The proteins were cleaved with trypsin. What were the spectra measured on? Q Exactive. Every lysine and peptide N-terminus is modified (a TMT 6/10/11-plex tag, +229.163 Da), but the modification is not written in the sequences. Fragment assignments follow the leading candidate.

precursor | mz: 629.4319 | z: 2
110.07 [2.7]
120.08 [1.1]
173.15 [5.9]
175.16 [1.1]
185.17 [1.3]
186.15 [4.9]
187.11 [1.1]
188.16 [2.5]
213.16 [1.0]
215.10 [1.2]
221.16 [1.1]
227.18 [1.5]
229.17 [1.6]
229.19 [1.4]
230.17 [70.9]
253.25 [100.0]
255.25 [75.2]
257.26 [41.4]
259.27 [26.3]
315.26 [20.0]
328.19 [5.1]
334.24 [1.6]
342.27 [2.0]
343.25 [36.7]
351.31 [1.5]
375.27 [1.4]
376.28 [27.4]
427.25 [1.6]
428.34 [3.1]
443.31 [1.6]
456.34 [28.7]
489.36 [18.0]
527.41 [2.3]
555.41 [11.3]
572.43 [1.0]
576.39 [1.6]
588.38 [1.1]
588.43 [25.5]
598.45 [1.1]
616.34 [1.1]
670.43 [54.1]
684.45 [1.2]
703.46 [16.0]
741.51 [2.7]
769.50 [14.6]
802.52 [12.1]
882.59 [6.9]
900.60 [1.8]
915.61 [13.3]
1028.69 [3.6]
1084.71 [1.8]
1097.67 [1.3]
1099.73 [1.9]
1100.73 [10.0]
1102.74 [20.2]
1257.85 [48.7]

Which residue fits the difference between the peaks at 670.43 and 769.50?
Difference 99.07, in line with valine (V) (residue mass 99.07).

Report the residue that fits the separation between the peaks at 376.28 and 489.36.
The residue mass of leucine or isoleucine (L/I) is 113.08, which matches the gap of 113.08.

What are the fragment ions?
230.17 = cleaved tag, 315.26 = a(1), 328.19 = int LVD, 343.25 = b(1), 376.28 = y(1), 427.25 = int LVDV, 428.34 = a(2), 456.34 = b(2), 489.36 = y(2), 527.41 = a(3), 555.41 = b(3), 588.43 = y(3), 670.43 = b(4), 703.46 = y(4), 741.51 = a(5), 769.50 = b(5), 802.52 = y(5), 882.59 = b(6), 915.61 = y(6), 1257.85 = parent

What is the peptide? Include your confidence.
1. LLVDVLK [0.99]

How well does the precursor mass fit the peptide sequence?
From the calculated m/z, 629.4310, an error of +1.5 ppm follows.

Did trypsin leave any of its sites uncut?
No site was missed.

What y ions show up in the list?
y1, y2, y3, y4, y5 and y6.